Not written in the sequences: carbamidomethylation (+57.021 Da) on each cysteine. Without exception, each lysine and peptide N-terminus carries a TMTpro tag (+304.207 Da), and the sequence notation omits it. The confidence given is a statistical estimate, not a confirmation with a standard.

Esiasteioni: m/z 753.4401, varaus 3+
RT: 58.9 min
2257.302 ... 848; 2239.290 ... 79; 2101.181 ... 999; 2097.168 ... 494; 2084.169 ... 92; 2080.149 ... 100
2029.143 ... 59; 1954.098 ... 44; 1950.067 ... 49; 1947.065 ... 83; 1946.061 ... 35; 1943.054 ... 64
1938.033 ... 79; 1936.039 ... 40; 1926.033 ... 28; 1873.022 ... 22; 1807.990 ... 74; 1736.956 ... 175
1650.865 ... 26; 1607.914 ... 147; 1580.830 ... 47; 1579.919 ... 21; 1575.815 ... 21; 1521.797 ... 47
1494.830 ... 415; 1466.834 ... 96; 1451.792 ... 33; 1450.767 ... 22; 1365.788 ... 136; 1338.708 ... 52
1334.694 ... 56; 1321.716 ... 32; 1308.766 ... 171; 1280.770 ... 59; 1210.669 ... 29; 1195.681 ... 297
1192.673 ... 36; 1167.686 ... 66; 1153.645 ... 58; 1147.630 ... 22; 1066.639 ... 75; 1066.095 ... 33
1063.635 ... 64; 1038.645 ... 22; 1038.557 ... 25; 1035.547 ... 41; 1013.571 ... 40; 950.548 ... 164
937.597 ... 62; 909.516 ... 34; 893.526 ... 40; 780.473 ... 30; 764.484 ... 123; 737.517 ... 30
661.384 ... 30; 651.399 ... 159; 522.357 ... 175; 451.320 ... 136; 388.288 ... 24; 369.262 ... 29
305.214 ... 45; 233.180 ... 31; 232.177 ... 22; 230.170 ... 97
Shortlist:
1) KAEEELGELEAK | almost certain
Modified residues: only the fixed ones; Explained intensity: 43%; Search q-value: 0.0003; Species: Rattus norvegicus; Neutral mass: 2257.298 Da
Fragment assignments:
y(1)	451.32
y(2)	522.36
y(3)	651.40
y(4)	764.48
y(5)	893.53
y(6)	950.55
y(7)	1063.64
y(8)	1192.67
y(9)	1321.72
y(10)	1450.77
y(11)	1521.80
b(1)	737.52
b(1)^2	369.26
b(3)	937.60
b(4)	1066.64
b(5)	1195.68
b(6)	1308.77
b(7)	1365.79
b(8)	1494.83
b(9)	1607.91
b(10)	1736.96
b(11)	1807.99
a(4)	1038.65
a(5)	1167.69
a(6)	1280.77
a(8)	1466.83
a(9)	1579.92
cleaved tag	305.21

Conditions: The material is from Rattus norvegicus. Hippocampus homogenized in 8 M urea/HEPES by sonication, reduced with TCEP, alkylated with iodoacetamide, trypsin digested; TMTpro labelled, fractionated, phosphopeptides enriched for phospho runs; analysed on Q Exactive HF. Sample conditions: material: hippocampus; time: young adult (8 weeks old at start); tmt mix: ethanol gavage and water gavage rats; fraction: 19. Proteins were cut into peptides with trypsin. These spectra were measured on Q Exactive HF.